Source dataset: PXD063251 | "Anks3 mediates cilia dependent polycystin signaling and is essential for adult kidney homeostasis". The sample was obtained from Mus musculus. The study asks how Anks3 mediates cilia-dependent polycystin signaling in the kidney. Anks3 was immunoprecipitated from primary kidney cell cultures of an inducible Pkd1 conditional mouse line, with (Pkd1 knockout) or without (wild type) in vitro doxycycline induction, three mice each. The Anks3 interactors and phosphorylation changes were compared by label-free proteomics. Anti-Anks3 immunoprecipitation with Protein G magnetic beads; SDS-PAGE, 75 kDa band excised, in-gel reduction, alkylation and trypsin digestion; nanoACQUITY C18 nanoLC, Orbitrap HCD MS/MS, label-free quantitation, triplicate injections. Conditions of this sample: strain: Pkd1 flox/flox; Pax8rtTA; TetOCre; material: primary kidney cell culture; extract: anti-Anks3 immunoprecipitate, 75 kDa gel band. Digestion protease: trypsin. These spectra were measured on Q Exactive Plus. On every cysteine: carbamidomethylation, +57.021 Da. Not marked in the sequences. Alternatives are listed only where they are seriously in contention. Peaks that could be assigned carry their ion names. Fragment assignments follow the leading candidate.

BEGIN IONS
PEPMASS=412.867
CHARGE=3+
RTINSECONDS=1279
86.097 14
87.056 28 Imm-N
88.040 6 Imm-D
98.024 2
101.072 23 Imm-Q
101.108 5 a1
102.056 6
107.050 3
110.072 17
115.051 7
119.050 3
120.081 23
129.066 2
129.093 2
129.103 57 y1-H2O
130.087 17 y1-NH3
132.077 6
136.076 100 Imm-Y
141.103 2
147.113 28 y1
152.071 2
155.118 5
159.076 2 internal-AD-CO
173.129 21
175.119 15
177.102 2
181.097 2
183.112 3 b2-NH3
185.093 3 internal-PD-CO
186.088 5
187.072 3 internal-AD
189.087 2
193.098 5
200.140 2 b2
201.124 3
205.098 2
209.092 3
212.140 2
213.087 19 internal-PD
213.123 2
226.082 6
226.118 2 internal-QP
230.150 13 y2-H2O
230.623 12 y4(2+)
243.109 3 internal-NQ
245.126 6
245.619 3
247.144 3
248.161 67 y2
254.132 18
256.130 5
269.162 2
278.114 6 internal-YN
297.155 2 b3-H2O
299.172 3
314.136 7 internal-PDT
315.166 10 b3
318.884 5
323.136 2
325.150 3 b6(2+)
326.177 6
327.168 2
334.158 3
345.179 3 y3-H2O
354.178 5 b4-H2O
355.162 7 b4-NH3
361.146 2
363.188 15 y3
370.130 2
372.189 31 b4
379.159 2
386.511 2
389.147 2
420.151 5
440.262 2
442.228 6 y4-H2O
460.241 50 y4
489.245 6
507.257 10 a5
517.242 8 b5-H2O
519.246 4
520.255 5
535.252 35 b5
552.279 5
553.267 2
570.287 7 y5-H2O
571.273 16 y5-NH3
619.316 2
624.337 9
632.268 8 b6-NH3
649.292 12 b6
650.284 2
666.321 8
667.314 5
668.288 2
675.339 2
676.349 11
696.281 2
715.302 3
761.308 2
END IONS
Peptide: KADGYNQPDTK 99%
PTMs: none
Theoretical neutral mass: 1235.5782 Da
Matched intensity: 67%
Cleavages seen: 9 of 10
Organism: Mus musculus
Precursor neutral mass: 1235.579 Da